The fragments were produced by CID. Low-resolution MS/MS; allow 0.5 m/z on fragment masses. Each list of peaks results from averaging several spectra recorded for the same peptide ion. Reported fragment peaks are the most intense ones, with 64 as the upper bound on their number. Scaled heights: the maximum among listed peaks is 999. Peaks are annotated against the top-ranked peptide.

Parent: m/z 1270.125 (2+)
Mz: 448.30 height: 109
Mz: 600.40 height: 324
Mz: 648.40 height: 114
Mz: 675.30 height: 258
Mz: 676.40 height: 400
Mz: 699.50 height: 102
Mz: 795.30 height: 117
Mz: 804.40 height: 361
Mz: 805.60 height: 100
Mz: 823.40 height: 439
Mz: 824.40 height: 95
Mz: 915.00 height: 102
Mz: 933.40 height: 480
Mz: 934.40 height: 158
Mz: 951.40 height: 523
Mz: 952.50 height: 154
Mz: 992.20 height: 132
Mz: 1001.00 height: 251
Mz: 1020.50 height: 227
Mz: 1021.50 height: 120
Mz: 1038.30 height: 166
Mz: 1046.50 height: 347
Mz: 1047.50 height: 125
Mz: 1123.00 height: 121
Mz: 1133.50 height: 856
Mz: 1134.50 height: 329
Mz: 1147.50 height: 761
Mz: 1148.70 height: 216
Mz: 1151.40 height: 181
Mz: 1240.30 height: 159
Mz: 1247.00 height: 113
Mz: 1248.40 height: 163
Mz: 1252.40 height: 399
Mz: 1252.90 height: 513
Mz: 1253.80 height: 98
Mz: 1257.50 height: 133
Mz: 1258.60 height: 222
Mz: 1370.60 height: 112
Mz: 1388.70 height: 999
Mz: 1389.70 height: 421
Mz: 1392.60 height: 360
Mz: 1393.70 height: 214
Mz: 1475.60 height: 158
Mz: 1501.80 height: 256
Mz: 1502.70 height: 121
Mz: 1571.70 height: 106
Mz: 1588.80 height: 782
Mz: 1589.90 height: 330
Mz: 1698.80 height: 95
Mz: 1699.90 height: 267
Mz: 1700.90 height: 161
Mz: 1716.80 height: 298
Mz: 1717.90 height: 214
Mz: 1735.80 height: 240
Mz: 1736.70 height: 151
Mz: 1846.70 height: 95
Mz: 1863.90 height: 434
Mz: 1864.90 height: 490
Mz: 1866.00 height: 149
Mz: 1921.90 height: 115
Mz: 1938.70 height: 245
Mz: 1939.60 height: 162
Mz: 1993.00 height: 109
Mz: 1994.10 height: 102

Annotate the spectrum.
1388.70 -> y12+, 1133.50 -> b10-H2O+, 1588.80 -> y14+, 1147.50 -> y10+, 951.40 -> b8+, 933.40 -> y8+, 823.40 -> b7+, 1863.90 -> y16+, 1389.70 -> y12+ iso1, 676.40 -> b6+, 804.40 -> y7+, 1392.60 -> b12+, 1046.50 -> y9+, 1589.90 -> y14+ iso1, 1134.50 -> b10-H2O+ iso1, 1716.80 -> y15+, 1699.90 -> y15-NH3+, 675.30 -> y6+, 1501.80 -> y13+, 1001.00 -> y17++, 1735.80 -> b15+, 1020.50 -> b9-H2O+, 1258.60 -> y11-NH3+, 1148.70 -> y10+ iso1, 1393.70 -> b12+ iso1, 1717.90 -> y15+ iso1, 1151.40 -> b10+, 1038.30 -> b9+, 1700.90 -> y15-NH3+ iso1, 952.50 -> b8+ iso1, 1736.70 -> b15+ iso1, 1257.50 -> y11-H2O+, 992.20 -> y17-H2O++, 1047.50 -> y9+ iso1, 1123.00 -> y19++, 1502.70 -> y13+ iso1, 795.30 -> a7+ or y14++, 1370.60 -> y12-H2O+, 448.30 -> y4+, 1993.00 -> b17+, 1571.70 -> y14-NH3+, 1994.10 -> b17+ iso1, 805.60 -> y7+ iso1, 824.40 -> b7+ iso1, 1698.80 -> y15-H2O+

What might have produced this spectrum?
1) Q(pyro)ALNEHFQSILQTLEEQVSGER [very high, 99%]

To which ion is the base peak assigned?
Ion: y12+. m/z: 1388.70. Corresponds to the last 12 residues (LQTLEEQVSGER), charge 1+.

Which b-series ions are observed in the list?
b6, b7, b8, b9, b10, b12, b15 and b17.

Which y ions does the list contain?
y4, y6, y7, y8, y9, y10, y12, y13, y14, y15, y16, y17 and y19.